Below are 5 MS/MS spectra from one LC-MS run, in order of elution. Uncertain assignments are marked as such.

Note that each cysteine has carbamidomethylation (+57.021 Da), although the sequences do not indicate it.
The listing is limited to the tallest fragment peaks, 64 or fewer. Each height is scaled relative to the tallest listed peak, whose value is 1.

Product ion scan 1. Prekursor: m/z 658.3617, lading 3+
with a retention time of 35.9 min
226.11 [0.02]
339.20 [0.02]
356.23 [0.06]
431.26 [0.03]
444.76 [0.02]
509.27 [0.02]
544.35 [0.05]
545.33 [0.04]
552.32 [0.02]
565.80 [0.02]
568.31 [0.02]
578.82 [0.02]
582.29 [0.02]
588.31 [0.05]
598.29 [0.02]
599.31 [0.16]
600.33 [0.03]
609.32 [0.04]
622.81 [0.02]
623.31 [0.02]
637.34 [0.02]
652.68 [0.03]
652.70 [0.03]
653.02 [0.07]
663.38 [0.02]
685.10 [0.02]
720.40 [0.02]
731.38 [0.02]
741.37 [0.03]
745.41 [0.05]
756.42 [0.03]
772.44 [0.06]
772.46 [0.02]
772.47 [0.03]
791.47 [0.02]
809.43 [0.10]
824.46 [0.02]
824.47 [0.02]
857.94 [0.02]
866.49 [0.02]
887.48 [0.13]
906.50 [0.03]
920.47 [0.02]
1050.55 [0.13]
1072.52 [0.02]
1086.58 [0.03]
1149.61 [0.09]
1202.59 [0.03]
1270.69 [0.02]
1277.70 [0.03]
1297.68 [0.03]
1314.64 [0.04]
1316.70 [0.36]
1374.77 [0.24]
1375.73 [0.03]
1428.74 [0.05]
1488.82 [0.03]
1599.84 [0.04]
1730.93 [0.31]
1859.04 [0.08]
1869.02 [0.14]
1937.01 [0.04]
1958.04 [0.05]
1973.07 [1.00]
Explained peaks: 431.26 is y4, 544.35 is y5, 772.46 is y7, 887.48 is y8, 1050.55 is y9, 1149.61 is y10, 1277.70 is y11, 1374.77 is y12, 1488.82 is y13, 809.43 is y14++, 1730.93 is y15, 1859.04 is y16, 356.23 is b3, 599.31 is b5, 824.46 is b7, 1086.58 is b9, 1599.84 is y14-H2O, 339.20 is b3-NH3, 582.29 is b5-NH3, 906.50 is b8-NH3, 1297.68 is b11-NH3, 652.68 is precursor-NH3+++, 1973.07 is precursor
Proposed peptide: NKIENPKVYN[Deamidated]LDINGLK, probable
Modified residues: deamidation on N10; Precursor error: +0.2 ppm; Measured neutral mass: 1972.063 Da

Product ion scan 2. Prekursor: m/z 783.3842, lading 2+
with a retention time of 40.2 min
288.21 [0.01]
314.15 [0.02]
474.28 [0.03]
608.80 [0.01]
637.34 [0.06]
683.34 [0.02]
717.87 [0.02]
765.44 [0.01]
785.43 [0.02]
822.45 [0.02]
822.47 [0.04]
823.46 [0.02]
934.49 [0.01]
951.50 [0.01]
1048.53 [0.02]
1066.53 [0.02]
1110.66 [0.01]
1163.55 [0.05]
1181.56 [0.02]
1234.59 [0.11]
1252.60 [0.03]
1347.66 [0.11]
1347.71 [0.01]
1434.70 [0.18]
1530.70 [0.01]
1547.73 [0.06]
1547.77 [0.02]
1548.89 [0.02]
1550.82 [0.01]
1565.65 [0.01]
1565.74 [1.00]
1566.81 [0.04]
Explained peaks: no assignments
Proposed peptide: no reliable match
Measured neutral mass: 1564.754 Da

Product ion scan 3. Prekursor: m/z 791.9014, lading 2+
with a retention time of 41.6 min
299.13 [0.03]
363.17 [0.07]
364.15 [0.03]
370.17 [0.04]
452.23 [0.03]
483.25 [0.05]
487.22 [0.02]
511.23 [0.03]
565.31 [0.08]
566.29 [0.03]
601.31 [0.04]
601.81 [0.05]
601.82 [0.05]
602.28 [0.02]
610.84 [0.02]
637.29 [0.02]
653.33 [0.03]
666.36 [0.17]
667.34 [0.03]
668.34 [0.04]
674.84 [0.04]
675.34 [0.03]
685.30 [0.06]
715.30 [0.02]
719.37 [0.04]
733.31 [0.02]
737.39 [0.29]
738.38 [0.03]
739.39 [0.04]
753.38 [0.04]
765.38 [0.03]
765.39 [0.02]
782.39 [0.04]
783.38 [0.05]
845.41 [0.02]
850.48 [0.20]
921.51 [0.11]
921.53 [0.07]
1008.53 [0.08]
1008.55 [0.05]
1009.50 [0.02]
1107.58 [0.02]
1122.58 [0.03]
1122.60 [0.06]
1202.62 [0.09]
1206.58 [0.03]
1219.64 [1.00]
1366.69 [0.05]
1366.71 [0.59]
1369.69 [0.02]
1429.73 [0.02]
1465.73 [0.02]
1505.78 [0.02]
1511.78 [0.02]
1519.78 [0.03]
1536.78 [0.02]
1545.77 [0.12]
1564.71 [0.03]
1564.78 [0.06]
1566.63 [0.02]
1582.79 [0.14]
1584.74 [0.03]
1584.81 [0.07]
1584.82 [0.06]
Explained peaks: 452.23 is y3, 565.31 is y4, 666.36 is y5, 737.39 is y6, 850.48 is y7, 921.51 is y8, 1008.55 is y9, 1122.58 is y10, 1219.64 is y11, 1366.71 is y12, 363.17 is b3, 845.41 is b8, 1202.62 is y11-NH3, 601.81 is y11-NH3++, 715.30 is b7-NH3, 782.39 is precursor-H2O++, 299.13 is internal-PNS, 370.17 is internal-PNSA, 483.25 is internal-PNSAI
Proposed peptide: SQFPNSAIATINYR via the M+1 peak, uncertain; or SQ[Deamidated]FPNSAIATINYR, outside chance
The extra dalton could be deamidation or an isotope peak.
Measured neutral mass: 1581.788 Da (M+1 peak)

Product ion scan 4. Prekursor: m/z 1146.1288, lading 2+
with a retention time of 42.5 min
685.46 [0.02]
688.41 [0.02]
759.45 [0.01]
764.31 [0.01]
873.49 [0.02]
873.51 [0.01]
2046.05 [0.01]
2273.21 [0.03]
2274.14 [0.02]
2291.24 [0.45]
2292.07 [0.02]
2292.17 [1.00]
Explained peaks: 688.41 is b6, 759.45 is b7, 873.49 is b8, 2046.05 is b20, 2291.24 is precursor
Proposed peptide: VKVQ[Ammonia-loss]HIANPPADGSSIAYTLVK, outside chance
Measured neutral mass: 2290.243 Da

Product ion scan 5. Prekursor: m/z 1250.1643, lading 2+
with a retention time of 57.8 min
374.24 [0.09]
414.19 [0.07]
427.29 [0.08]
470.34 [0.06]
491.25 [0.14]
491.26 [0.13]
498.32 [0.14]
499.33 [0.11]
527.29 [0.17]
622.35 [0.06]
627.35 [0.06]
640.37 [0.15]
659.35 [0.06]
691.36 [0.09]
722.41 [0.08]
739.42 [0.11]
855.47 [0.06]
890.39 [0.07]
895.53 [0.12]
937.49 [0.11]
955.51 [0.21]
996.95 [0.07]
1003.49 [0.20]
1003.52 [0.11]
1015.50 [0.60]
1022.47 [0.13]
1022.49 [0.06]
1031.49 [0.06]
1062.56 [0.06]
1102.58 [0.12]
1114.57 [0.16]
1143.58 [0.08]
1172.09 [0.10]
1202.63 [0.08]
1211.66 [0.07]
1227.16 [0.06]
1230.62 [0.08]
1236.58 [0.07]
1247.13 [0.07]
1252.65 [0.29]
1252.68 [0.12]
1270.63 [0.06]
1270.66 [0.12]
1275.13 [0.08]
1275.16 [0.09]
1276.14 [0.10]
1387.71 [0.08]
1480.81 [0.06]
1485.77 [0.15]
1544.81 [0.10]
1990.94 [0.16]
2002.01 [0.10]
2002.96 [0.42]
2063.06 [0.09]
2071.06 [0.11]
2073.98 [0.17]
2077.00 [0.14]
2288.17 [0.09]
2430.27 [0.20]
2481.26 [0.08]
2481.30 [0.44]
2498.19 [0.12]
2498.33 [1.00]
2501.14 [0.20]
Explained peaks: 491.25 is y5, 691.36 is y7, 1544.81 is y15, 527.29 is b5, 640.37 is b6, 955.51 is b9, 2071.06 is y20-NH3, 622.35 is b6-H2O, 722.41 is b7-NH3, 937.49 is b9-H2O
Proposed peptide: LINAN[Deamidated]IVDTPLETAITQTVN[Deamidated]GTAK, uncertain; or LIN[Deamidated]ANIVDTPLETAITQTVN[Deamidated]GTAK, outside chance
Same sequence; the site is what is uncertain.
Measured neutral mass: 2498.314 Da

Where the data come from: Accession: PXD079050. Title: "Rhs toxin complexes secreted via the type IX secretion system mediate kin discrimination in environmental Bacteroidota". The biological source of the sample is Chryseobacterium nematophagum. The sample: material: culture supernatant (secreted proteins); genotype: wild type; time: overnight culture; extract: TCA precipitation. Peptides were generated by digestion with trypsin. Instrument | timsTOF HT.